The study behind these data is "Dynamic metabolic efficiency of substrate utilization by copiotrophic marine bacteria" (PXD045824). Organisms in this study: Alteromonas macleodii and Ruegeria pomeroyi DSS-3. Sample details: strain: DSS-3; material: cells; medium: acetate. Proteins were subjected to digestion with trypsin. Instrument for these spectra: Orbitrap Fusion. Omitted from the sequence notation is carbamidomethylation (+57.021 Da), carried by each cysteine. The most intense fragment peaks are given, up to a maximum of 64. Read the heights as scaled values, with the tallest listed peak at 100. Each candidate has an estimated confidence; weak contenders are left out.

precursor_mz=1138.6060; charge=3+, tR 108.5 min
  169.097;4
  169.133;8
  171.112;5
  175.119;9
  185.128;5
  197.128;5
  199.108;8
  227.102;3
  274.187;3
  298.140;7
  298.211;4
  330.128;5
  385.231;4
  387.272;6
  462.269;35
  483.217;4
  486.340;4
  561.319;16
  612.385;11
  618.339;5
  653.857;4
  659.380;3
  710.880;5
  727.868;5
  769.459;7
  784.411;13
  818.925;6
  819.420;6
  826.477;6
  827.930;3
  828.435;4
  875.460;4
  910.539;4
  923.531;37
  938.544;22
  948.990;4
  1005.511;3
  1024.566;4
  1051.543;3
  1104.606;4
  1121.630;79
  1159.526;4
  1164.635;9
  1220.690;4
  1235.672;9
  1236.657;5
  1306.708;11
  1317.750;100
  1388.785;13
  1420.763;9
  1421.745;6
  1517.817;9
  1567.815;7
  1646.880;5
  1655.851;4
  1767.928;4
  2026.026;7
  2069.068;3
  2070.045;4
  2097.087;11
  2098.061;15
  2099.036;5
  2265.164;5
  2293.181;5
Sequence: IALASRPTGAPEAANFSLEEAPVPTPGPGEVLVR - 99%
Mods: none | Matched intensity: 87% | Observed mass: 3412.796 Da | Residues the ladder does not order: I1-A2, A4-R6, P7-A10, P11-E12, P24-T25, P28-E30
Identified fragments: 169.097 AP internal, 169.133 PV-CO internal, 171.112 PT-CO internal, 175.119 y1, 185.128 b2, 197.128 PV internal, 199.108 PT internal, 227.102 PE internal, 274.187 y2, 298.140 APE internal, 298.211 b3, 330.128 EEA internal, 385.231 y7^2, 387.272 y3, 462.269 y9^2, 483.217 PEAAN internal, 486.340 y4, 561.319 y11^2, 612.385 b6, 618.339 b13^2, 653.857 b14^2, 659.380 y13^2, 710.880 b15^2, 769.459 y7, 784.411 b16^2, 818.925 b17-H2O^2, 819.420 b17-NH3^2, 826.477 y8, 827.930 b17^2, 828.435 b17^2 13C, 875.460 b18-H2O^2, 923.531 y9, 938.544 b10, 948.990 b19^2, 1104.606 y11-NH3, 1121.630 y11, 1164.635 b12, 1220.690 y12, 1235.672 b13, 1306.708 b14, 1317.750 y13, 1388.785 y14, 1420.763 b15, 1517.817 y15, 1567.815 b16, 1646.880 y16, 1767.928 b18, 2026.026 b20, 2293.181 b23